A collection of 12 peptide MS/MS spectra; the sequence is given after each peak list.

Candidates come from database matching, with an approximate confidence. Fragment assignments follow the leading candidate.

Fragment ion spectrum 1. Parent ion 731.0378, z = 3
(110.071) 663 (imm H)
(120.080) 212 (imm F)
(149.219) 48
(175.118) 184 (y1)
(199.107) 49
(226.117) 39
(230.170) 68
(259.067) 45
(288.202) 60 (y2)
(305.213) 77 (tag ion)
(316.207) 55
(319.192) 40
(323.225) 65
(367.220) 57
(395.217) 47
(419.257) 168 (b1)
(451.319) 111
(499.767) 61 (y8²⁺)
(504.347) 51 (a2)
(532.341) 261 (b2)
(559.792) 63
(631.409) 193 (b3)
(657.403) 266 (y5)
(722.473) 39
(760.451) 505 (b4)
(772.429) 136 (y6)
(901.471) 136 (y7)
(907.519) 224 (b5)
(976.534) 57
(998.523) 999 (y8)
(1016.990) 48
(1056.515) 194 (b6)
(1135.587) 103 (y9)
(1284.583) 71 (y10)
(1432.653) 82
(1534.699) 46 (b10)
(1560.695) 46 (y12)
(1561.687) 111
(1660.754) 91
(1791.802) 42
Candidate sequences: {"[+304.2071]-NIVEFC[+45.9877]HPEDQQLLR": 0.90}
Protein's organism: Mus musculus; Neutral mass: 2190.092 Da

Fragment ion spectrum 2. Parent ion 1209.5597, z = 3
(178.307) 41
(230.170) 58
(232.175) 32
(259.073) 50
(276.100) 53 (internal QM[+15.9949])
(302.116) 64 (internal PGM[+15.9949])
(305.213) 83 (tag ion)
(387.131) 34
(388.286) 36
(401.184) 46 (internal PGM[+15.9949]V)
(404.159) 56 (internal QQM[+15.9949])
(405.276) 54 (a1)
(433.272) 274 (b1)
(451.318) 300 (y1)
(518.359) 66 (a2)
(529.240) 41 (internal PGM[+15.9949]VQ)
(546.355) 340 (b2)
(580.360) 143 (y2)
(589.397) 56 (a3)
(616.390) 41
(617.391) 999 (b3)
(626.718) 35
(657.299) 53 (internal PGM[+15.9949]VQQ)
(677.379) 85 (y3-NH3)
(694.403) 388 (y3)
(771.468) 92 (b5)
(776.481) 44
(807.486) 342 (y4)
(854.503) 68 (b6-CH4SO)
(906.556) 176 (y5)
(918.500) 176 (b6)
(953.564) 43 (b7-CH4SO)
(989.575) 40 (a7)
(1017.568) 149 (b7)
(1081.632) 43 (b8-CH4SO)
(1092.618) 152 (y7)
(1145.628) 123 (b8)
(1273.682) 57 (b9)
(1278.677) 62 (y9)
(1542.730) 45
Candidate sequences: {"[+304.2071]-QLAPGM[+15.9949]VQQM[+15.9949]QSVC[+45.9877]SDC[+45.9877]NGEGEVINEK[+304.2071]": 0.90}
Protein's organism: Mus musculus; Neutral mass: 3625.657 Da

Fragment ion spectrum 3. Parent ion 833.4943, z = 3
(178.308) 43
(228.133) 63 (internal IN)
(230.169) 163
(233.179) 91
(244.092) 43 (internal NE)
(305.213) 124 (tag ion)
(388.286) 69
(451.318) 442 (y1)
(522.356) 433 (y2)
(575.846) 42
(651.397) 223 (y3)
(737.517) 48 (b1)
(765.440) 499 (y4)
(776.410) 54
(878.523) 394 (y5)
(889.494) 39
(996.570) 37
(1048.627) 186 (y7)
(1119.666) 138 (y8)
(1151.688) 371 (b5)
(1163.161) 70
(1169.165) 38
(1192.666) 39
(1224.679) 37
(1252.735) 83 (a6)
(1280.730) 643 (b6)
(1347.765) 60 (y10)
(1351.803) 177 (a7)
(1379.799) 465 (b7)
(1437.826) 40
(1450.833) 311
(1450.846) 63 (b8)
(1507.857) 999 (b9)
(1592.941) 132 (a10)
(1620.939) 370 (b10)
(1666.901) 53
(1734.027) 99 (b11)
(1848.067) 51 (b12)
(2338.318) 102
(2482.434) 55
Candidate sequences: {"[TMTpro]-K[TMTpro]EGLDEVAGIINEAK[TMTpro]": 0.99}
Calculated mass: 2497.4573 Da; Matched intensity: 83%; Protein's organism: Mus musculus; Neutral mass: 2497.461 Da; Residues whose order the peaks leave open: E2-D5

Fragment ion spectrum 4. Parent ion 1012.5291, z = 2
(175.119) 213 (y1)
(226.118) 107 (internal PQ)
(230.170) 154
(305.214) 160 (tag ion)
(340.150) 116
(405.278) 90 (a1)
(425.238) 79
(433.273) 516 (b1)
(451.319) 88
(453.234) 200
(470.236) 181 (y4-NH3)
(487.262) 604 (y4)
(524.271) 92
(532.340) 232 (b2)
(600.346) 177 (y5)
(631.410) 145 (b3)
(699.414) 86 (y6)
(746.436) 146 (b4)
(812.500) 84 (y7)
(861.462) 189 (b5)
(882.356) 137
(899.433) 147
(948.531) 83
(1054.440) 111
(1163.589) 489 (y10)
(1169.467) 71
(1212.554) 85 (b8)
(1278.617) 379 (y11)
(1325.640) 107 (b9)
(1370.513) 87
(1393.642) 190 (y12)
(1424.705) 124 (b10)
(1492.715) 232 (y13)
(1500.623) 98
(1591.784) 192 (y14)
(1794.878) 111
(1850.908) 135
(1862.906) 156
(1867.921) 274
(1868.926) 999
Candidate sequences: {"[+304.2071]-QVVDDTC[+45.9877]TLVIPQSR": 0.90}
Protein's organism: Mus musculus; Neutral mass: 2023.044 Da

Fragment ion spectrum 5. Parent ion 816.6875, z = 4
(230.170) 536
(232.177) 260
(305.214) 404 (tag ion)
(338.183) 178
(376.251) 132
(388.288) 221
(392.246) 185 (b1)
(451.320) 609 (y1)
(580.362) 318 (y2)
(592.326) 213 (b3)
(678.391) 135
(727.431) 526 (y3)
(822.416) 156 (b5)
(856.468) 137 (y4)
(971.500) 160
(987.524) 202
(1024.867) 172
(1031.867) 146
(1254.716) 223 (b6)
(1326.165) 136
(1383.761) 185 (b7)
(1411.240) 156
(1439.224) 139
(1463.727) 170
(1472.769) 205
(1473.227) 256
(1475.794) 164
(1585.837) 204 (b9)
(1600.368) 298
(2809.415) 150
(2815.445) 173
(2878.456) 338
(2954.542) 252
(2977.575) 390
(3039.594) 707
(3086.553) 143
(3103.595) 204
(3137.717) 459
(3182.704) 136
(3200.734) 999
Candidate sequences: {"[TMTpro]-SAETEK[TMTpro]EMANM[Oxidation]K[TMTpro]EEFEK[TMTpro]": 0.90, "[TMTpro]-SAETEK[TMTpro]EM[Oxidation]ANMK[TMTpro]EEFEK[TMTpro]": 0.05}
Calculated mass: 3262.7208 Da; Matched intensity: 29%; Protein's organism: Mus musculus; Neutral mass: 3262.721 Da; Residues whose order the peaks leave open: A2-E3, T4-E5, M8-A9, N10-E13

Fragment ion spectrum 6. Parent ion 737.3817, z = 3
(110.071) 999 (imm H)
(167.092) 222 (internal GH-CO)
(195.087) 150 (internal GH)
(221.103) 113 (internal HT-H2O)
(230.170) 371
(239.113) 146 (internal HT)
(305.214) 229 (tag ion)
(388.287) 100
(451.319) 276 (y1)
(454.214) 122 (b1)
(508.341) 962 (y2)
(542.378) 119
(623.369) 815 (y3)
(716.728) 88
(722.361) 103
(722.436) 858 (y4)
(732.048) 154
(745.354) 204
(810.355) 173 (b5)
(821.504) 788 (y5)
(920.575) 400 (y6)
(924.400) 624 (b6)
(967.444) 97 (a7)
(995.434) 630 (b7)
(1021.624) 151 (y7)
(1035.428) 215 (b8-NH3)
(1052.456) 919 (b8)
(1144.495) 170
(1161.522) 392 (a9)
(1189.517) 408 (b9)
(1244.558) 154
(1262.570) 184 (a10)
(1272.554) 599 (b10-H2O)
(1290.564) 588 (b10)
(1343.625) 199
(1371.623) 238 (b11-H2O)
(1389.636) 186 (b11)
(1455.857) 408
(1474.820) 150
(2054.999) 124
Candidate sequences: {"[+304.2071]-C[+45.9877]QGGNNAGHTVVVDGK[+304.2071]": 0.90}
Protein's organism: Mus musculus; Neutral mass: 2209.123 Da

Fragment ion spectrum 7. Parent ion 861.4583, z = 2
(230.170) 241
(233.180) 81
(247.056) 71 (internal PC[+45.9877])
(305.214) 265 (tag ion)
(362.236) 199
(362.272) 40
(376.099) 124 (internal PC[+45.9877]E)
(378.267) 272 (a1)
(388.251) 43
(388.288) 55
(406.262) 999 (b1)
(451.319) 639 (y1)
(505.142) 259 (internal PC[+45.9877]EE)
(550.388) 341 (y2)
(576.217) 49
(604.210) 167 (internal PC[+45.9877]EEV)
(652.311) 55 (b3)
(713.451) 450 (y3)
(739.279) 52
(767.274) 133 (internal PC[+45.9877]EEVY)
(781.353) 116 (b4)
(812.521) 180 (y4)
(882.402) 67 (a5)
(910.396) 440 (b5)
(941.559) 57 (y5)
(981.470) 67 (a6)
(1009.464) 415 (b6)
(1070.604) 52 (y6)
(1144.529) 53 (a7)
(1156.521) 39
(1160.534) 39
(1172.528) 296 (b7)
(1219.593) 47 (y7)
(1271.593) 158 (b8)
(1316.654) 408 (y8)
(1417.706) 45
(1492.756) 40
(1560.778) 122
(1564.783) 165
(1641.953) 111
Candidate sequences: {"[+304.2071]-TPC[+45.9877]EEVYVK[+304.2071]": 0.90}
Protein's organism: Mus musculus; Neutral mass: 1720.902 Da

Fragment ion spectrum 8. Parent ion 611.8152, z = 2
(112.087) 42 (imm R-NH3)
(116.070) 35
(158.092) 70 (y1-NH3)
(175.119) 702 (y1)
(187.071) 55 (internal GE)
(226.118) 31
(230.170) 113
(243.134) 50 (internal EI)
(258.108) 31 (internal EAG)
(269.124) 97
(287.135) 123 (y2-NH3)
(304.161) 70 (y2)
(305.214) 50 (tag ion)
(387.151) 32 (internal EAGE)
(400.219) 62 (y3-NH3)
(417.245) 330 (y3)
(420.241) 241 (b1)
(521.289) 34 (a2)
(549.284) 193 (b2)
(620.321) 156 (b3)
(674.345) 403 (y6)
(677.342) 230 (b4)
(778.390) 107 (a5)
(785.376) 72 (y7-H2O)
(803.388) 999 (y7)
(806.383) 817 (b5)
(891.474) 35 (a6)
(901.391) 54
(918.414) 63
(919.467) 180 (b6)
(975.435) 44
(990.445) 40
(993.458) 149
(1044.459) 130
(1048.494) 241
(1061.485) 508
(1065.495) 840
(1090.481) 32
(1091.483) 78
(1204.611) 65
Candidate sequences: {"[TMTpro]-DEAGEIER": 0.99}
Calculated mass: 1221.6162 Da; Matched intensity: 67%; Protein's organism: Mus musculus; Neutral mass: 1221.616 Da; Residues whose order the peaks leave open: none

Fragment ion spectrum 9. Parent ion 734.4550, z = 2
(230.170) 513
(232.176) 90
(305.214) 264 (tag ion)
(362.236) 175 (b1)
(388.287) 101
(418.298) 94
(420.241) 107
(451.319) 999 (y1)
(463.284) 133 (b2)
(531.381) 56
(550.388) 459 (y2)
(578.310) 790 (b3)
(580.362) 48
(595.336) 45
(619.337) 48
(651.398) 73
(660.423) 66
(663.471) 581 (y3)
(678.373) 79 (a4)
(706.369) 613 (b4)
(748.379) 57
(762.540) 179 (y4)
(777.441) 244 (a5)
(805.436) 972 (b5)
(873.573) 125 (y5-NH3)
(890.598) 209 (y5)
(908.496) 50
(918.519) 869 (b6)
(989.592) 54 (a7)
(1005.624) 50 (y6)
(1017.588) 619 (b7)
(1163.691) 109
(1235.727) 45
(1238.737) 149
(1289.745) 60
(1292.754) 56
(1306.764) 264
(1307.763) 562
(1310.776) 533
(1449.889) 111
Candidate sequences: {"[TMTpro]-GTDQVLVK[TMTpro]": 0.99}
Calculated mass: 1466.8954 Da; Matched intensity: 70%; Protein's organism: Mus musculus; Neutral mass: 1466.895 Da; Residues whose order the peaks leave open: none

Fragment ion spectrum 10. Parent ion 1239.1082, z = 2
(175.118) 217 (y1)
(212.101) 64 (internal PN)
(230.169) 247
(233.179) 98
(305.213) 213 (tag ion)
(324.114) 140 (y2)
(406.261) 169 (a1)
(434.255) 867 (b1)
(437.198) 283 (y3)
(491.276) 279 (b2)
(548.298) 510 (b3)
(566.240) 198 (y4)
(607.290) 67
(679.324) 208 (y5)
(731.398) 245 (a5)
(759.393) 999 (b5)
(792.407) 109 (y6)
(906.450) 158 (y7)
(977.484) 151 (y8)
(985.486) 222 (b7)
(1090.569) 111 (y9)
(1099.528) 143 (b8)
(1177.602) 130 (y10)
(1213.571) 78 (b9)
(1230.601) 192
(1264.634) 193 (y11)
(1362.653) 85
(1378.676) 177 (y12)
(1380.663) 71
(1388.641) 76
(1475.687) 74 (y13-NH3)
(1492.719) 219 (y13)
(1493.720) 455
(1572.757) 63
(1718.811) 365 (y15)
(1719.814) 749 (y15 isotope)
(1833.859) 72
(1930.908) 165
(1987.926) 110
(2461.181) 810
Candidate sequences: {"[+304.2071]-EGGPNPENNSSLANILELC[+45.9877]R": 0.90}
Protein's organism: Mus musculus; Neutral mass: 2476.202 Da

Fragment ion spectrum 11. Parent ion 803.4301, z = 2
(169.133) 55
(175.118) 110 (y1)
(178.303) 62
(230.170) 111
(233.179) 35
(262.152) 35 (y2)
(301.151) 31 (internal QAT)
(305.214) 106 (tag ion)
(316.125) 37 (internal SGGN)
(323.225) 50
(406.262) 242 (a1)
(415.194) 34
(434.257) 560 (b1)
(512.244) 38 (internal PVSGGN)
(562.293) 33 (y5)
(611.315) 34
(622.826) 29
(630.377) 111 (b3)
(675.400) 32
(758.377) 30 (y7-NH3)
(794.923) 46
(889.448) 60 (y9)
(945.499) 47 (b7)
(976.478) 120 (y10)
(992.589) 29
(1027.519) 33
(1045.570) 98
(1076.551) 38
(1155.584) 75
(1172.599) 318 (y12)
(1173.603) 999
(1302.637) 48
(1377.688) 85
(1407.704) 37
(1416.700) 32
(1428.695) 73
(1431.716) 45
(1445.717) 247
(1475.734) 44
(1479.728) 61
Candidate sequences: {"[TMTpro]-EPVSGGNVQATSR": 0.99}
Calculated mass: 1604.8443 Da; Matched intensity: 44%; Protein's organism: Mus musculus; Neutral mass: 1604.846 Da; Residues whose order the peaks leave open: P2-V3, G5-N7, Q9-T11

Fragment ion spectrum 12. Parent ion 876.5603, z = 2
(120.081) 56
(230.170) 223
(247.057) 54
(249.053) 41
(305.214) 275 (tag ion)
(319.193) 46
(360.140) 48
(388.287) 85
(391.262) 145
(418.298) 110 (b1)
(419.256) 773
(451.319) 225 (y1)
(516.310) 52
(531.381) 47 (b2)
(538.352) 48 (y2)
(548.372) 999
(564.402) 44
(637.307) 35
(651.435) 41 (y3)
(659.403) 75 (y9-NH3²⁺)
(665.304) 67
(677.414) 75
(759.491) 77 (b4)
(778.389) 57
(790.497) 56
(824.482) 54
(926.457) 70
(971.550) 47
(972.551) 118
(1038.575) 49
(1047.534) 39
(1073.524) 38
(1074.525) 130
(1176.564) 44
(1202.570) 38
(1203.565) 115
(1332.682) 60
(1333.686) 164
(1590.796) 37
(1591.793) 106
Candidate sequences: {"[TMTpro]-LLLDTLQLSK[TMTpro]": 0.90}
Calculated mass: 1751.1054 Da; Matched intensity: 18%; Protein's organism: Mus musculus; Neutral mass: 1751.106 Da; Residues whose order the peaks leave open: L3-D4, T5-Q7

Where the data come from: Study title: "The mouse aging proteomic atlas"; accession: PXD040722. Species sampled: Mus musculus. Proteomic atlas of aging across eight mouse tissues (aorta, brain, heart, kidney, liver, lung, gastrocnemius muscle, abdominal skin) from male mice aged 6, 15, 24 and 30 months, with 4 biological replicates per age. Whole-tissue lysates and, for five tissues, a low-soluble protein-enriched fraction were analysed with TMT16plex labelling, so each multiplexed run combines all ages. The sample was digested using trypsin. Measurements were performed with Orbitrap Fusion Lumos as the instrument.